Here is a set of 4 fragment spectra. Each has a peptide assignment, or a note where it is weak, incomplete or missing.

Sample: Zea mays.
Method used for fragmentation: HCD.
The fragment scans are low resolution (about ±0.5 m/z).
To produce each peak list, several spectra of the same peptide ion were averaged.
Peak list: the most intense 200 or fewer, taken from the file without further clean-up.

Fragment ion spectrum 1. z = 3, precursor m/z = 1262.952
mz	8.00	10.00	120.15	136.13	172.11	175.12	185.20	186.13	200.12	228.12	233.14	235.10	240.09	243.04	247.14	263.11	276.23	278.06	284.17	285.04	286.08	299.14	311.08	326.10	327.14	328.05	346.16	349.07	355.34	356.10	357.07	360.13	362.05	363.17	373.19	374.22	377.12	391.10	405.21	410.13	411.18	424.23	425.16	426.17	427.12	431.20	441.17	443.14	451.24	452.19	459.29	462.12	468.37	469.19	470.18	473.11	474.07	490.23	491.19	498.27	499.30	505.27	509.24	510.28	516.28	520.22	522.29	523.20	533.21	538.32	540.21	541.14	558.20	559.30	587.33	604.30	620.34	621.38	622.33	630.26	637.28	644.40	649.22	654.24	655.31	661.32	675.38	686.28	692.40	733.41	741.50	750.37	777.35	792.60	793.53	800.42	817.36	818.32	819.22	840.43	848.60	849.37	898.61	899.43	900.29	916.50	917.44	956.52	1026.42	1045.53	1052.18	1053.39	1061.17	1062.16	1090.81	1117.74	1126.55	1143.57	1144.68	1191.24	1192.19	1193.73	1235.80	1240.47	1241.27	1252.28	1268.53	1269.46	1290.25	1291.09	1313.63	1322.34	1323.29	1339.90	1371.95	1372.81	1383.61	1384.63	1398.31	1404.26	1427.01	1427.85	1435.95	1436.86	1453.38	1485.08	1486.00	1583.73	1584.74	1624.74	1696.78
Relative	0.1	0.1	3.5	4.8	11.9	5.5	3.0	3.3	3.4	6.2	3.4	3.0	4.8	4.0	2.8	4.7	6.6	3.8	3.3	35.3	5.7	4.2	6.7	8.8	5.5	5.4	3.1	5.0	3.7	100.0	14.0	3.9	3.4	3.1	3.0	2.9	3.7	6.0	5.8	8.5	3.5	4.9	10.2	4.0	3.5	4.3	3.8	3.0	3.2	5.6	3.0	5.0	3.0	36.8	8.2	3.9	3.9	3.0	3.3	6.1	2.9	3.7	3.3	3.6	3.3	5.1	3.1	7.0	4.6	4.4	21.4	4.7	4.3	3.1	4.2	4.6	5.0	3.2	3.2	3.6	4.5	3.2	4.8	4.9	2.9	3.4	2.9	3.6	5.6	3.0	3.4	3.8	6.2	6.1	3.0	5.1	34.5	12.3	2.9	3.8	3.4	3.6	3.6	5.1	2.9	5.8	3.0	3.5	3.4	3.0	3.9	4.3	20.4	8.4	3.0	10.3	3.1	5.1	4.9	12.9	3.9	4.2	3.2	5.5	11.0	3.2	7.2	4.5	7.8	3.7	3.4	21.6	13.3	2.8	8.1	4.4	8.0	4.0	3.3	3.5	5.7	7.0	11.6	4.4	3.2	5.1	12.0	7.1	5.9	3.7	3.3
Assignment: (+42.01)-AGNALANYVQ(+0.98)VYVM(+15.99)LPLDVITVDNTFEKEDETR
Confidence: medium
Runners-up: (+42.01)-AGNALANYVQVYVM(+15.99)LPLDVITVDN(+0.98)TFEKEDETR, very low; (+42.01)-AGNALAN(+0.98)YVQVYVM(+15.99)LPLDVITVDNTFEKEDETR, very low
Ions assigned for the leading candidate: Y immonium 136.13, y1 175.12, b3 285.04, b4 356.10, b4 isotope 357.07, y3 405.21, b5-17 452.19, b5 469.19, b5 isotope 470.18, y4 520.22, b6 540.21, b6 isotope 541.14, b7-17 637.28, y5 649.22, b7 654.24, y6 777.35, b8 817.36, b8 isotope 818.32, b9 916.50, b9 isotope 917.44, b10 1045.53, y8 1053.39, y18(2+) 1061.17, y19(2+) 1117.74, b11-18 1126.55, y20(2+) 1191.24, y10 1268.53, y10 isotope 1269.46, y22(2+) 1322.34, y23(2+) 1371.95, y11 1383.61, y11 isotope 1384.63, y24(2+) 1435.95, y25(2+) 1486.00, y13 1583.73, y13 isotope 1584.74, y14 1696.78

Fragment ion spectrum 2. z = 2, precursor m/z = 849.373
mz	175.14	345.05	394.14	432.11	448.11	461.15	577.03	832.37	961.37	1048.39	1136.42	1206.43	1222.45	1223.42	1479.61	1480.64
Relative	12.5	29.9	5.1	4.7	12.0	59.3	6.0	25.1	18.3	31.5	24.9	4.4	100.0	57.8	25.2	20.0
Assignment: AM(+15.99)GSISSSEQQDGAGTR
Confidence: fairly high
Modified residues: oxidation on M2
Share of listed intensity explained: 90%
Backbone bonds with an ion: 7 of 16
Ions assigned: y1 175.14, b4-18 345.05, a5 448.11, y5 461.15, y8 832.37, y9 961.37, y10 1048.39, y12 1222.45, y12 isotope 1223.42, y15 1479.61, y15 isotope 1480.64

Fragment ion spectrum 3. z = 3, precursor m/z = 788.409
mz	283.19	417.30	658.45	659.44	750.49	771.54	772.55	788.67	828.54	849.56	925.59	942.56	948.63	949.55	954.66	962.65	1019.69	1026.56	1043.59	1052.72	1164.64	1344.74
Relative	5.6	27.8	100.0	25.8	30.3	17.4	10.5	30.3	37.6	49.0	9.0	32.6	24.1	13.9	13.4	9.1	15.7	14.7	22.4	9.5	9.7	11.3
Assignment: ASHPMLLVVAGDETNGLGAIQGGR
Confidence: fairly high
Modified residues: none
Share of listed intensity explained: 82%
Backbone bonds with an ion: 10 of 23
Ions assigned: y4 417.30, y7 658.45, y7 isotope 659.44, b7 750.49, y8 771.54, y8 isotope 772.55, y9 828.54, b8 849.56, y10-17 925.59, y10 942.56, b9 948.63, b9 isotope 949.55, b10 1019.69, y11 1043.59, y14 1344.74

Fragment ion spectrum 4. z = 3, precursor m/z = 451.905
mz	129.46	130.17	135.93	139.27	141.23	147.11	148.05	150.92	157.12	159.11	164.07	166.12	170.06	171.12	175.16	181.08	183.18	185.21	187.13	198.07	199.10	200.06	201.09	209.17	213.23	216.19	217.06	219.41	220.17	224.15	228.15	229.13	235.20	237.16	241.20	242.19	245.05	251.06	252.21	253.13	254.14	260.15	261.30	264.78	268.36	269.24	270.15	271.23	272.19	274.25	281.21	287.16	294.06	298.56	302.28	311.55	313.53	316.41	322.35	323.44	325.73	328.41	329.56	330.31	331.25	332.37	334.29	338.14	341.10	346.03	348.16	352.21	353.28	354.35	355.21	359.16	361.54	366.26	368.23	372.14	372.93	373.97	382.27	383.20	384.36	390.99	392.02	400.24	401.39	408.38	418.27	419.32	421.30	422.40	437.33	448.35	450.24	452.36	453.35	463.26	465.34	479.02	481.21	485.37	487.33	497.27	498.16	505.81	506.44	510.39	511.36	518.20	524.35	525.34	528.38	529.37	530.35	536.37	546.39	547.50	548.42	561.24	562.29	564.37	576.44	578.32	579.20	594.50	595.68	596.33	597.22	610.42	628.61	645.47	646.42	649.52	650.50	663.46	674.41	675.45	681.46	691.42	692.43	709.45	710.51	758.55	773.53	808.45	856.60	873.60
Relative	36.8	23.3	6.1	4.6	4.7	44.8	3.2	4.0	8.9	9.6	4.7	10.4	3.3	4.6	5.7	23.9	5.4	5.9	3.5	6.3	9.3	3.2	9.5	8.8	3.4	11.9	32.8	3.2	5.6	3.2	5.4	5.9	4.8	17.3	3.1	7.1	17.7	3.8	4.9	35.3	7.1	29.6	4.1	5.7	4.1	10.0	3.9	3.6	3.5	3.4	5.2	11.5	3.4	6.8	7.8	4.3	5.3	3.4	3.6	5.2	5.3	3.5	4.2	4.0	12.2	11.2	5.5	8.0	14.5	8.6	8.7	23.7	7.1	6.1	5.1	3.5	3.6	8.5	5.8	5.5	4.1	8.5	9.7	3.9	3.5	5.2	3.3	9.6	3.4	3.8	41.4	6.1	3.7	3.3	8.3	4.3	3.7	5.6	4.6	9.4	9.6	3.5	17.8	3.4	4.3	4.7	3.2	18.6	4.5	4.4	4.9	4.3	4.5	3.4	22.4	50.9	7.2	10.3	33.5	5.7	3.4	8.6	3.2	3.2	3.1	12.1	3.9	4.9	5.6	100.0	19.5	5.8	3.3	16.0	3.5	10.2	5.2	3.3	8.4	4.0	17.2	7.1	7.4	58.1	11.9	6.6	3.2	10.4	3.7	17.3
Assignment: DEVHDIVQSALK
Confidence: high
Modified residues: none
Share of listed intensity explained: 40%
Backbone bonds with an ion: 10 of 11
Ions assigned: y1 147.11, a2 217.06, b2 245.05, y2 260.15, y3 331.25, y4-18 400.24, y4-18 isotope 401.39, y4 418.27, y4 isotope 419.32, y8(2+) 437.33, b4-18 463.26, b4 481.21, y9(2+) 505.81, y5-18 528.38, y5 546.39, y5 isotope 547.50, b5-18 578.32, b5-18 isotope 579.20, b5 596.33, b5 isotope 597.22, y6 645.47, y6 isotope 646.42, b6 709.45, b6 isotope 710.51, y7 758.55, b7 808.45, y8 873.60